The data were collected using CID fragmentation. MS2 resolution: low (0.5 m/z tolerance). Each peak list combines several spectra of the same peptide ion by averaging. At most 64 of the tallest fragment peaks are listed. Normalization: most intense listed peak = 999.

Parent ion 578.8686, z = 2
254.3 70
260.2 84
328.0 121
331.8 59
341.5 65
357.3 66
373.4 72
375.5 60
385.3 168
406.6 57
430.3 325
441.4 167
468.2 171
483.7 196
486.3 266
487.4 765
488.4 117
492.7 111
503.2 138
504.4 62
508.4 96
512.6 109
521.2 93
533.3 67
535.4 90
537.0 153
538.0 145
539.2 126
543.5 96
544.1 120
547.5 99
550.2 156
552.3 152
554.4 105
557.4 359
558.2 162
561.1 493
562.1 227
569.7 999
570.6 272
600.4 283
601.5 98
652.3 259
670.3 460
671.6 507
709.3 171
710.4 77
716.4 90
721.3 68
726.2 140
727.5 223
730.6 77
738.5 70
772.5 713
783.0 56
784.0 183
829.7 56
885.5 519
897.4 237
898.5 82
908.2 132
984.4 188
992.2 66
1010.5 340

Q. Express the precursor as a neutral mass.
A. It comes to 1155.723 Da, via (m/z − 1.00728) × 2.

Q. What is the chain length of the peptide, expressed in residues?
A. 12 residues long.

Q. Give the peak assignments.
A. b3-18 = 254.3 | y2 = 260.2 | a4 = 357.3 | y3 = 373.4 | b4 = 385.3 | y4 = 430.3 | b5-18 = 468.2 | b5 = 486.3 | y5 = 487.4 | y5 isotope = 488.4 | y11^2 = 543.5 | b6 = 557.4 | prec-18^2 = 569.7 | y6 = 600.4 | y6 isotope = 601.5 | b7-18 = 652.3 | b7 = 670.3 | y7 = 671.6 | b8-18 = 709.3 | b8-18 isotope = 710.4 | b8 = 727.5 | y8 = 772.5 | y9 = 885.5 | b10 = 897.4 | b10 isotope = 898.5 | b11 = 1010.5

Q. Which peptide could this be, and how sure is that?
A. ATVLTALGGILK (99%)